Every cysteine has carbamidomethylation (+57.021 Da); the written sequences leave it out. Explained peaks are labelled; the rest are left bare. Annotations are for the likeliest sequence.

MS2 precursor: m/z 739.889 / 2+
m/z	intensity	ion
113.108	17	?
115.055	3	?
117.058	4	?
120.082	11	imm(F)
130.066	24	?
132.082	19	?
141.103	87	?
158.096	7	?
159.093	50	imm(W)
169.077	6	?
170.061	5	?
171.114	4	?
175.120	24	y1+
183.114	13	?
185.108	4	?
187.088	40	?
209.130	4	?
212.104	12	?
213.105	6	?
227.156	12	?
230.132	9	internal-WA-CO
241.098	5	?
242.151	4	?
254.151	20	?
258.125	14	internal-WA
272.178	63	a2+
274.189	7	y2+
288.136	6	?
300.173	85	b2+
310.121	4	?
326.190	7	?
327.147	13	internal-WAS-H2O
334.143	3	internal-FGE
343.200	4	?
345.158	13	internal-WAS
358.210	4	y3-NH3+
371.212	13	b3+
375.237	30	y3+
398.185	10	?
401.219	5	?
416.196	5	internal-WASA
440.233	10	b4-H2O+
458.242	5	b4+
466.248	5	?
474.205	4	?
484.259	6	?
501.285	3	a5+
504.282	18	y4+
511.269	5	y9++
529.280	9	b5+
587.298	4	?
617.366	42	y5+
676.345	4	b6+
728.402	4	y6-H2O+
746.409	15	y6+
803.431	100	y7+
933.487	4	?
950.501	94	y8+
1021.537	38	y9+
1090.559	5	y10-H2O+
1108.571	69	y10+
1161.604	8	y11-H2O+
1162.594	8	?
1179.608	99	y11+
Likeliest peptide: IWASAFGEIETVR (prob. 99%)
Formula: C68H103N17O20
Theoretical neutral mass: 1477.7565 Da
Matched intensity: 71%
Taxon: Homo sapiens
Observed mass: 1477.763 Da
Order not shown by the fragments: I1-W2

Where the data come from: Taxon: Homo sapiens. The method of fragmentation was HCD.